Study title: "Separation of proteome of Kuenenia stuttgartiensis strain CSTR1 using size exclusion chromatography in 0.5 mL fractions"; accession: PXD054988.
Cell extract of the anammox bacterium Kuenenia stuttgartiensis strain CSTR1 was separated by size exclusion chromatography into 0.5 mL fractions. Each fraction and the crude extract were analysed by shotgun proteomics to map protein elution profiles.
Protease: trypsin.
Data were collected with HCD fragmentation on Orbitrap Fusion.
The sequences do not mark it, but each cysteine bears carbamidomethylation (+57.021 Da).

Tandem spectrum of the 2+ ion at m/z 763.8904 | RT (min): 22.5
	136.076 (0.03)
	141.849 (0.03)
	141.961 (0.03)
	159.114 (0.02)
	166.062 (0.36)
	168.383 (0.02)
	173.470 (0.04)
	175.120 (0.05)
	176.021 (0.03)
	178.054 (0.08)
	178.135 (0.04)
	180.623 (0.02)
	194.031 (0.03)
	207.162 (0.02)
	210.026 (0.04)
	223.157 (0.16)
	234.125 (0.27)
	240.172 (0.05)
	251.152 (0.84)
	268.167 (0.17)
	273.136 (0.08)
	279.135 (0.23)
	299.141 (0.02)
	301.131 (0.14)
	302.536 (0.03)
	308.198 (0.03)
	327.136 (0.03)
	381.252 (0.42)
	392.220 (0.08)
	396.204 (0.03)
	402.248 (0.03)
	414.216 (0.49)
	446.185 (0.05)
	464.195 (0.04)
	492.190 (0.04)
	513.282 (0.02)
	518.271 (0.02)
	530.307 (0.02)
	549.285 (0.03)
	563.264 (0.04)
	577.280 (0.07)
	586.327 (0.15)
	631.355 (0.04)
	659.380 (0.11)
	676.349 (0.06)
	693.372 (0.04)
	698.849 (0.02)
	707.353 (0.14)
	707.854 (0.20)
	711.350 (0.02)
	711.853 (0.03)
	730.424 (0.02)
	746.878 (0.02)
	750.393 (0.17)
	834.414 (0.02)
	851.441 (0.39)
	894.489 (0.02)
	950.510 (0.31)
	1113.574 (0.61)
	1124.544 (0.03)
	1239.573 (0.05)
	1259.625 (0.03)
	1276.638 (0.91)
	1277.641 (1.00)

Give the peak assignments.
ion	m/z
y1	175.120
y4	402.248
y5	530.307
y6	693.372
y7	750.393
y8	851.441
y9	950.510
y10	1113.574
y11	1276.638
y12^2+	707.353
b2	251.152
b3	414.216
b4	577.280
b5	676.349
b7	834.414
y5-NH3	513.282
b3-H2O	396.204
a2	223.157
a4	549.285
int. HY-CO	273.136
int. YY-CO	299.141
int. HY	301.131
int. YY	327.136
int. HYY	464.195
int. HYYV	563.264
immonium Y	136.076
y12^2+ iso1	707.854
y11 iso1	1277.641

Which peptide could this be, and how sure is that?
1. IHYYVTGYQGGLR (secure, 99%)